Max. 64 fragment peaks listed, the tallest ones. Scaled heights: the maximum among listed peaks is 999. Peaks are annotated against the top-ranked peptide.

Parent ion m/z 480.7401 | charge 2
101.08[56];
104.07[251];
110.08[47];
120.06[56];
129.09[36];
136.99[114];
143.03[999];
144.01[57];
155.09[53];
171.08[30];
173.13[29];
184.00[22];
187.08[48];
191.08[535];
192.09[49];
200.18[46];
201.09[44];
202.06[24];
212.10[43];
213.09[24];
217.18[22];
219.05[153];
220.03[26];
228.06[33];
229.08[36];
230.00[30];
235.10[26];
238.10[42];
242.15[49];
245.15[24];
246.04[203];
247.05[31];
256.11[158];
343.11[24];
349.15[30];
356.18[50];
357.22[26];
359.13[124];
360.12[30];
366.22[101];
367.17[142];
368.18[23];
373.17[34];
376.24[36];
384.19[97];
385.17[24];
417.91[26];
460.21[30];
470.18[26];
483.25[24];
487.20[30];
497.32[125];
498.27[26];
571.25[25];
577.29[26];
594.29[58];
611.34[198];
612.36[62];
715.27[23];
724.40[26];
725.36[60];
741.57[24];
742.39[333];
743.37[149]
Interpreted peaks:
imm. M	104.07
y1	155.09
a2	191.08
b2	219.05
y2-H2O	238.10
y2	256.11
y3-H2O	366.22
y3-NH3	367.17
y3-NH3 M+1	368.18
y3	384.19
y3 M+1	385.17
y4	497.32
y4 M+1	498.27
b5	577.29
y5-NH3	594.29
y5	611.34
y5 M+1	612.36
y6-H2O	724.40
y6-NH3	725.36
y6	742.39
y6 M+1	743.37
Sequence: SMMNLQTK[+8.0142]
Reliability: 99%
PTMs: a heavy SILAC label on K8; Elemental formula: C32[13C]6H69N9[15N]2O13S2; Error: -0.3 ppm; Order not fixed by the main ion series: S1-M2

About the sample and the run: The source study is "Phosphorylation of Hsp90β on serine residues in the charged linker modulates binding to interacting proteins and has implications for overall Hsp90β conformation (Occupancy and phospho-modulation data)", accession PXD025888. In terms of species, the sample is from Homo sapiens. Data were collected on Orbitrap Fusion. Expect fragment mass errors of up to 0.5 m/z.